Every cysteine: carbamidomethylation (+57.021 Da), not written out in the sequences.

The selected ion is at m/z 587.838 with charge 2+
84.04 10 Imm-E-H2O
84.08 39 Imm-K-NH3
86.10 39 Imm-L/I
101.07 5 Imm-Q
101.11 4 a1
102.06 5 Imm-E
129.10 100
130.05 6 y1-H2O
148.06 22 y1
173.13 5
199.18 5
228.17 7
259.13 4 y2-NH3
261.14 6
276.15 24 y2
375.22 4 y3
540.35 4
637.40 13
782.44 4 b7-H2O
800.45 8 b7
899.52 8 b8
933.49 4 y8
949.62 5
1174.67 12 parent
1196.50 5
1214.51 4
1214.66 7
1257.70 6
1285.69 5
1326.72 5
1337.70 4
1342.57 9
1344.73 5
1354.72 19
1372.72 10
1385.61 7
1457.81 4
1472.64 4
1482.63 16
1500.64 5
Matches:
* KLEQSTIVKE - very likely
PTMs: none
Molecular formula: C51H91N13O18
Explained intensity: 43%
Backbone bonds with an ion: 4 of 9
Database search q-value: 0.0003
Taxon: Homo sapiens
Neutral mass: 1173.661 Da

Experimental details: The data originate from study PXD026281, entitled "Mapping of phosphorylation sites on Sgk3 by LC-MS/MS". The sample comes from Homo sapiens. The sample: strain: HEK 293T cells (expression host); material: purified recombinant Sgk3 protein; extract: GluC digest. Protease used: Glu-C. MS/MS acquired on Q Exactive. Fragments with a clear isotope pattern were recalculated as singly charged ions.